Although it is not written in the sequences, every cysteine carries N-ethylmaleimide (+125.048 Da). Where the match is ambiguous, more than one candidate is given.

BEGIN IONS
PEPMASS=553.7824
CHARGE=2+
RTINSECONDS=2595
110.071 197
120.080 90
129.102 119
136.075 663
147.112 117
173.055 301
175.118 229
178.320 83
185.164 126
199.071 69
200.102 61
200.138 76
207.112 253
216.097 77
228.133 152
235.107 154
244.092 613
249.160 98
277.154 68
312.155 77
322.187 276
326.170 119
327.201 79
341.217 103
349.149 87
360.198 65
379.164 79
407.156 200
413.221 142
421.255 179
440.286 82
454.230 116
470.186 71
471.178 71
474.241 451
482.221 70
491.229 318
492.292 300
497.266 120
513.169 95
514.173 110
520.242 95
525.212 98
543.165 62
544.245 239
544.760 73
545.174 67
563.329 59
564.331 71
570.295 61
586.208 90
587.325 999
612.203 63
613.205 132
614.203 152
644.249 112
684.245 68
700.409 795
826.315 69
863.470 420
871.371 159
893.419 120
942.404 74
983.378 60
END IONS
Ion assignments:
| m/z | ion |
|---|---|
| 175.12 | y(1) +R |
| 360.20 | y(3) +NA |
| 474.24 | y(4) +N |
| 587.33 | y(5) +L |
| 700.41 | y(6) +L |
| 863.47 | y(7) +Y |
| 173.06 | b(2) +DG |
| 244.09 | b(3) +A |
| 407.16 | b(4) +Y |
| 520.24 | b(5) +L |
| 570.30 | y(5)-NH3 |
| 216.10 | a(3) |
| 200.14 | internal LN-CO |
| 207.11 | internal AY-CO |
| 228.13 | internal LN |
| 235.11 | internal AY |
| 249.16 | internal YL-CO |
| 277.15 | internal YL |
| 341.22 | internal LLN |
| 136.08 | Y immonium |
Putative IDs:
1. DGAYLLNNAR (prob. 0.99)
Modified residues: none
Calculated mass: 1105.5516 Da
Error: -1.2 ppm
Cleavages seen: 7 of 9

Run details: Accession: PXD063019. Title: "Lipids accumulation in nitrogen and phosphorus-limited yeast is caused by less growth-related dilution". Species in the dataset: Yarrowia lipolytica and Rhodotorula toruloides. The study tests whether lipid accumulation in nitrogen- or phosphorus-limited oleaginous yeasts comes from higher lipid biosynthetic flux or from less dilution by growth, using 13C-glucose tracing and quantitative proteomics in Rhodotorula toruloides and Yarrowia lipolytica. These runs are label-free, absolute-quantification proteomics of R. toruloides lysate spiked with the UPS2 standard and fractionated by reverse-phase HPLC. Conditions of this sample: strain: IFO0880; material: cells; method: label-free data-dependent acquisition, Orbitrap Fusion Lumos. Protein digestion was performed with trypsin. The fragmentation method was HCD.